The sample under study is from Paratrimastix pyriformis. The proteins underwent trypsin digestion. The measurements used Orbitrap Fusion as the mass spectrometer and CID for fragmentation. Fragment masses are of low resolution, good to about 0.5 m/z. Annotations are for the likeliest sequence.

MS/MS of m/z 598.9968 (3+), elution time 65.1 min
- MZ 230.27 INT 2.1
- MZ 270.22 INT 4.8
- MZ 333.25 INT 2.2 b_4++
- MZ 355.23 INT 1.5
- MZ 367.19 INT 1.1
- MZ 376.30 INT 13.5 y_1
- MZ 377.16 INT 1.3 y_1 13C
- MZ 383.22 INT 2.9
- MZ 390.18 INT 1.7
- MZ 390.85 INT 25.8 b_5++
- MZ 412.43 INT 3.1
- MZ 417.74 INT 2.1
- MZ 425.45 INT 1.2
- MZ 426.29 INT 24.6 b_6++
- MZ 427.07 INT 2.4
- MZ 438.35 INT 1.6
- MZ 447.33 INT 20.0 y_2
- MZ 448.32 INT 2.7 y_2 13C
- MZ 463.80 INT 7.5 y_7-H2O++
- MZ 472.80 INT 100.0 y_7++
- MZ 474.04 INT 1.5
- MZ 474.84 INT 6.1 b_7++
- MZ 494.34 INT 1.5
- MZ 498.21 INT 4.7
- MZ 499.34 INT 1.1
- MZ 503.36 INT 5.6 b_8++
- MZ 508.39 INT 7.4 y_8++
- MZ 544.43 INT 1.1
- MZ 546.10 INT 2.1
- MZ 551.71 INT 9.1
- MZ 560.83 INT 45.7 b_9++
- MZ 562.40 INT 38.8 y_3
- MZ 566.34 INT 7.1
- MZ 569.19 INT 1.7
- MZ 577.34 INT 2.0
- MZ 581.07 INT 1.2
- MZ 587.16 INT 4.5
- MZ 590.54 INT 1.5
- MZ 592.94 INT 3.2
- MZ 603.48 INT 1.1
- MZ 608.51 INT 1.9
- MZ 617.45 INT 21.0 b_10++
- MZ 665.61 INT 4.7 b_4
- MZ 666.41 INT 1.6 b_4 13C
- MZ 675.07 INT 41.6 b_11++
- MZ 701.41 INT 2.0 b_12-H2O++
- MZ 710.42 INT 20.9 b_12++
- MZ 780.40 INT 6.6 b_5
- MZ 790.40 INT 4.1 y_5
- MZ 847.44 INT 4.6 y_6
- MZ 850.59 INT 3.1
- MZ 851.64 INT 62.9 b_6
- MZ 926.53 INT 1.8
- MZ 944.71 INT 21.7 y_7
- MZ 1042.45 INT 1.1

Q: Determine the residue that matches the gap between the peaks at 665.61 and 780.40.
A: Measured gap 114.79 versus residue mass 115.03: a match to aspartate (D).

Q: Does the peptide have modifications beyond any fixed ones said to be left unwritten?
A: Reportable modification: yes; a TMT 6/10/11-plex tag on the N-terminus and a TMT 6/10/11-plex tag on K13.

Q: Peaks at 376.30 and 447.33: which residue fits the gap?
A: The interval measures 71.03 and matches alanine (A), residue mass 71.04.

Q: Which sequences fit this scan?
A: [+229.1629]-HAINDAPGDLDAK[+229.1629] [secure]

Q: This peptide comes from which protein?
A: Thiol-disulfide oxidoreductase ResA (PAPYR_333, A0ABQ8UVF7), residues 158 to 170.

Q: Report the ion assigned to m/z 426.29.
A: The ion b_6++ accounts for m/z 426.29: the first 6 residues (HAINDA), charge 2+.

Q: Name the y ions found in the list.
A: y1, y2, y3, y5, y6, y7 and y8.

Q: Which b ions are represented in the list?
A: b4, b5, b6, b7, b8, b9, b10, b11 and b12.